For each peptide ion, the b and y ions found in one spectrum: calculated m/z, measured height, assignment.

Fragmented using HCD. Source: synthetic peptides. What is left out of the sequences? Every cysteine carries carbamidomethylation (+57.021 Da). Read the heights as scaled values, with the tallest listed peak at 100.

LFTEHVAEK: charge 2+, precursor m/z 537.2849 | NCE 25
> 147.1128:9.0 y(1)
> 261.1598:35.5 b(2)
> 276.1554:4.1 y(2)
> 292.1635:0.8 y(5)^2
> 347.1925:8.4 y(3)
> 356.6848:0.7 y(6)^2
> 362.2074:5.2 b(3)
> 407.2087:28.0 y(7)^2
> 446.2609:6.4 y(4)
> 464.2322:0.3 b(8)^2
> 480.7429:39.9 y(8)^2
> 491.2500:1.4 b(4)
> 583.3198:13.9 y(5)
> 628.3090:3.8 b(5)
> 712.3624:14.6 y(6)
> 727.3774:5.6 b(6)
> 798.4145:4.1 b(7)
> 813.4101:100.0 y(7)
> 927.4570:8.2 b(8)
> 960.4785:15.1 y(8)

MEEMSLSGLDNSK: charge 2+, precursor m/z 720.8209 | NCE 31
> 147.1128:4.0 y(1)
> 234.1448:5.7 y(2)
> 261.0904:90.7 b(2)
> 348.1878:23.2 y(3)
> 390.1329:77.3 b(3)
> 463.2147:25.6 y(4)
> 521.1735:6.0 b(4)
> 576.2988:7.8 y(5)
> 608.2054:1.9 b(5)
> 633.3203:41.3 y(6)
> 720.3522:100.0 y(7)
> 833.4363:36.1 y(8)
> 920.4683:81.7 y(9)
> 1051.5088:39.8 y(10)
> 1180.5514:44.5 y(11)
> 1309.5940:8.5 y(12)

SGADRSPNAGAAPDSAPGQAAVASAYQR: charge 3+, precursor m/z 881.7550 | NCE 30
> 145.0608:0.9 b(2)
> 175.1190:5.6 y(1)
> 216.0979:0.7 b(3)
> 303.1775:3.7 y(2)
> 331.1248:0.7 b(4)
> 393.1805:1.7 b(8)^2
> 428.6990:3.1 b(9)^2
> 457.2097:13.4 b(10)^2
> 466.2408:7.7 y(3)
> 487.2259:4.7 b(5)
> 492.7283:22.3 b(11)^2
> 528.2469:10.7 b(12)^2
> 532.7778:0.8 y(10)^2
> 537.2780:8.1 y(4)
> 574.2579:4.4 b(6)
> 576.7733:1.3 b(13)^2
> 609.8149:57.6 y(12)^2
> 624.3100:23.8 y(5)
> 634.2867:1.7 b(14)^2
> 645.3335:5.5 y(13)^2
> 671.3107:0.5 b(7)
> 677.8027:6.1 b(15)^2
> 688.8495:0.5 y(14)^2
> 695.3471:47.7 y(6)
> 713.3213:4.0 b(16)^2
> 785.3536:5.5 b(8)
> 794.4155:31.5 y(7)
> 794.8893:13.8 y(16)^2
> 830.4079:3.0 y(17)^2
> 854.3877:1.7 b(19)^2
> 856.3907:7.6 b(9)
> 865.4526:40.7 y(8)
> 889.9062:3.1 b(20)^2
> 894.4372:1.5 y(19)^2
> 913.4122:6.6 b(10)
> 925.4248:1.4 b(21)^2
> 936.4897:32.5 y(9)
> 974.9590:0.6 b(22)^2
> 984.4493:21.9 b(11)
> 1010.4776:1.2 b(23)^2
> 1055.4865:73.8 b(12)
> 1064.5483:6.3 y(10)
> 1121.5698:13.2 y(11)
> 1218.6226:100.0 y(12)
> 1267.5662:8.7 b(14)
> 1289.6597:5.6 y(13)
> 1354.5981:5.2 b(15)
> 1376.6917:5.1 y(14)
> 1425.6353:37.8 b(16)
> 1491.7186:2.3 y(15)
> 1579.7096:0.7 b(18)
> 1588.7714:11.8 y(16)
> 1659.8085:0.7 y(17)

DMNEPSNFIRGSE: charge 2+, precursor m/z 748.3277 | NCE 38
> 148.0604:64.2 y(1)
> 235.0925:6.3 y(2)
> 247.0747:47.5 b(2)
> 361.1176:21.1 b(3)
> 448.2150:21.9 y(4)
> 561.2991:12.5 y(5)
> 708.3675:15.6 y(6)
> 822.4105:14.4 y(7)
> 909.4424:23.2 y(8)
> 1006.4952:100.0 y(9)
> 1135.5378:7.6 y(10)

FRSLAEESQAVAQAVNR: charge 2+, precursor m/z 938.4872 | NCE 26
> 175.1190:84.3 y(1)
> 289.1619:14.0 y(2)
> 304.1768:30.4 b(2)
> 391.2088:11.7 b(3)
> 459.2674:18.3 y(4)
> 504.2929:15.3 b(4)
> 560.2751:20.1 b(10)^2
> 575.3300:12.2 b(5)
> 587.3260:22.1 y(5)
> 658.3631:36.8 y(6)
> 704.3726:50.1 b(6)
> 744.8757:17.8 b(14)^2
> 757.4315:11.7 y(7)
> 828.4686:24.5 y(8)
> 833.4152:64.0 b(7)
> 920.4472:63.5 b(8)
> 956.5272:21.0 y(9)
> 1043.5592:100.0 y(10)
> 1048.5059:19.1 b(9)
> 1119.5430:19.2 b(10)
> 1172.6018:56.2 y(11)
> 1218.6113:22.8 b(11)
> 1289.6484:24.3 b(12)
> 1301.6444:36.8 y(12)
> 1372.6815:25.4 y(13)
> 1417.7070:14.6 b(13)
> 1485.7656:18.7 y(14)
> 1572.7976:64.8 y(15)
> 1587.8125:15.7 b(15)
> 1701.8555:37.8 b(16)

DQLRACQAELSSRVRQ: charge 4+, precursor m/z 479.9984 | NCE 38
> 147.0764:100.0 y(1)
> 244.0928:29.5 b(2)
> 303.1775:6.5 y(2)
> 366.7092:14.2 y(6)^2
> 402.2459:6.8 y(3)
> 423.2512:59.8 y(7)^2
> 487.7725:43.0 y(8)^2
> 513.2780:10.1 b(4)
> 520.9390:20.5 y(13)^3
> 523.2911:67.3 y(9)^2
> 558.6337:68.7 y(14)^3
> 584.3151:10.6 b(5)
> 587.3204:22.9 y(10)^2
> 601.3198:7.5 y(15)^3
> 667.3357:5.4 y(11)^2
> 702.8542:9.3 y(12)^2

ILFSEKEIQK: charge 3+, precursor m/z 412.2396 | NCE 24
> 147.1128:4.7 y(1)
> 227.1754:10.4 b(2)
> 275.1714:1.3 y(2)
> 323.2001:0.7 y(5)^2
> 374.2438:0.2 b(3)
> 387.7214:1.1 y(6)^2
> 388.2554:1.5 y(3)
> 424.2316:0.1 b(7)^2
> 431.2375:12.5 y(7)^2
> 504.7717:100.0 y(8)^2
> 517.2980:2.6 y(4)
> 544.8030:0.1 b(9)^2
> 561.3137:63.2 y(9)^2
> 590.3184:0.1 b(5)
> 645.3930:2.5 y(5)
> 774.4356:2.5 y(6)
> 847.4560:0.8 b(7)
> 861.4677:7.0 y(7)
> 960.5400:0.1 b(8)
> 1008.5360:0.7 y(8)